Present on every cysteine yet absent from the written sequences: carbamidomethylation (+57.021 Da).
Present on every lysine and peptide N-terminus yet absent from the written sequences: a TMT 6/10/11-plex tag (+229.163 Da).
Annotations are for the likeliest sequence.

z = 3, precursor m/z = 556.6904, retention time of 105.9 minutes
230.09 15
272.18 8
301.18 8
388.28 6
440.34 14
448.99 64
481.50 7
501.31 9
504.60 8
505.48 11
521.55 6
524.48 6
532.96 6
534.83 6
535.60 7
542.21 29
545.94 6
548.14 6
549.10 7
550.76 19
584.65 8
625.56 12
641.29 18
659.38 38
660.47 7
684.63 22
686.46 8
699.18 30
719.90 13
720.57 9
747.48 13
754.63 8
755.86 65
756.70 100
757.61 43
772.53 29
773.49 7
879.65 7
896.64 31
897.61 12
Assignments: y6++ = 448.99, b5 = 659.38, y6 = 896.64, b10++ = 699.18, b6 = 772.53, y11++ = 684.63, parent-H2O+++ = 550.76, b5-H2O or y10++ = 641.29, b11++ = 747.48, y6 13C = 897.61, y7++ = 505.48, b3 = 501.31, y4 = 686.46, y9++ = 584.65, y2 = 272.18, b1 = 301.18, b5 13C = 660.47, b6 13C = 773.49, y6-NH3 = 879.65, b2 = 388.28
Possible sequences:
1. ASLGTLPLGKPR (firm, 99%)
PTMs: only the fixed ones
Backbone bonds with an ion: 8 of 11
From protein: Triple functional domain protein (TRIO, O75962)
Position in protein: 2439-2450
Organism: Homo sapiens
Observed mass: 1667.049 Da

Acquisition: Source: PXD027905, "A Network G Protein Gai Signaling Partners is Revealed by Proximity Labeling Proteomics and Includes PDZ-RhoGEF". Material from Homo sapiens was analysed. The digest was prepared with trypsin. Acquired on Orbitrap Fusion with CID. Fragments were measured at unit resolution, so match them within 0.5 m/z.